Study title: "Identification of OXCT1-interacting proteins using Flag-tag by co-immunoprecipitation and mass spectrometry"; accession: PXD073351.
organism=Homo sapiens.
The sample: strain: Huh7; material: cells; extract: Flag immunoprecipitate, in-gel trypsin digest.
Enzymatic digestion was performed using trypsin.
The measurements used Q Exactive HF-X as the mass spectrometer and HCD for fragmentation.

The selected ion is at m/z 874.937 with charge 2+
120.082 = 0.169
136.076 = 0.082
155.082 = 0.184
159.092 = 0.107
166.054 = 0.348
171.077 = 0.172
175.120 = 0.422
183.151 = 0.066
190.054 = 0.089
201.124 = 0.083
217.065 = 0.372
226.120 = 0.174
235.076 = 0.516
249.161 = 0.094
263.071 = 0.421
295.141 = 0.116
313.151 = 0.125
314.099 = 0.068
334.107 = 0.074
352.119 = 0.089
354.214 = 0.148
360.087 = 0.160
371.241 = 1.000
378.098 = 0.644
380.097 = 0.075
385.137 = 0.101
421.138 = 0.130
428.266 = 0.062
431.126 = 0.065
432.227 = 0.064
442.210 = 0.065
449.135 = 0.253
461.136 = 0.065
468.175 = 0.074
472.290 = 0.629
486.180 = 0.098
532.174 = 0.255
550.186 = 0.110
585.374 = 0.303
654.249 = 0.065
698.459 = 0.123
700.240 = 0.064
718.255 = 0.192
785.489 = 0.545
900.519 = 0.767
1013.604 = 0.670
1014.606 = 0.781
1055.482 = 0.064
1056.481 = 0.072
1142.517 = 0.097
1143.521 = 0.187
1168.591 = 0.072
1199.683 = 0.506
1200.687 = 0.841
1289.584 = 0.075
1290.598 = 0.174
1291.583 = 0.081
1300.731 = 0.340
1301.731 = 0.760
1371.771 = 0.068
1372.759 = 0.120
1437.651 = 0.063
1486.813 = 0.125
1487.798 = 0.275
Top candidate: N(+0.98)M(+15.99)DATWLDSLLTPVR
Est. probability: 0.99
Not ruled out: none
PTMs: deamidation on N1 and oxidation on M2
Formula: C76H121N19O26S
Monoisotopic mass: 1747.8451 Da
Matched intensity: 62%
Bond coverage: 12 of 14
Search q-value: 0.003
From protein: Interferon regulatory factor 1 (IRF1, P10914)
Observed mass: 1747.859 Da
Matched peaks:
120.082 = 0.169 ?
136.076 = 0.082 ?
155.082 = 0.184 ?
159.092 = 0.107 W immonium
166.054 = 0.348 ?
171.077 = 0.172 ?
175.120 = 0.422 y1
183.151 = 0.066 ?
190.054 = 0.089 ?
201.124 = 0.083 internal SL
217.065 = 0.372 ?
226.120 = 0.174 ?
235.076 = 0.516 a2
249.161 = 0.094 ?
263.071 = 0.421 b2
295.141 = 0.116 ?
313.151 = 0.125 ?
314.099 = 0.068 b3-CH4SO
334.107 = 0.074 internal M(+15.99)DA
352.119 = 0.089 ?
354.214 = 0.148 y3-NH3
360.087 = 0.160 b3-H2O
371.241 = 1.000 y3
378.098 = 0.644 b3
380.097 = 0.075 ?
385.137 = 0.101 b4-CH4SO
421.138 = 0.130 a4
428.266 = 0.062 ?
431.126 = 0.065 b4-H2O
432.227 = 0.064 ?
442.210 = 0.065 ?
449.135 = 0.253 b4
461.136 = 0.065 ?
468.175 = 0.074 ?
472.290 = 0.629 y4
486.180 = 0.098 ?
532.174 = 0.255 b5-H2O
550.186 = 0.110 b5
585.374 = 0.303 y5
654.249 = 0.065 ?
698.459 = 0.123 y6
700.240 = 0.064 ?
718.255 = 0.192 b6-H2O
785.489 = 0.545 y7
900.519 = 0.767 y8
1013.604 = 0.670 y9
1014.606 = 0.781 y9 isotope
1055.482 = 0.064 ?
1056.481 = 0.072 ?
1142.517 = 0.097 ?
1143.521 = 0.187 ?
1168.591 = 0.072 ?
1199.683 = 0.506 y10
1200.687 = 0.841 ?
1289.584 = 0.075 ?
1290.598 = 0.174 ?
1291.583 = 0.081 ?
1300.731 = 0.340 y11
1301.731 = 0.760 ?
1371.771 = 0.068 y12
1372.759 = 0.120 ?
1437.651 = 0.063 ?
1486.813 = 0.125 ?
1487.798 = 0.275 ?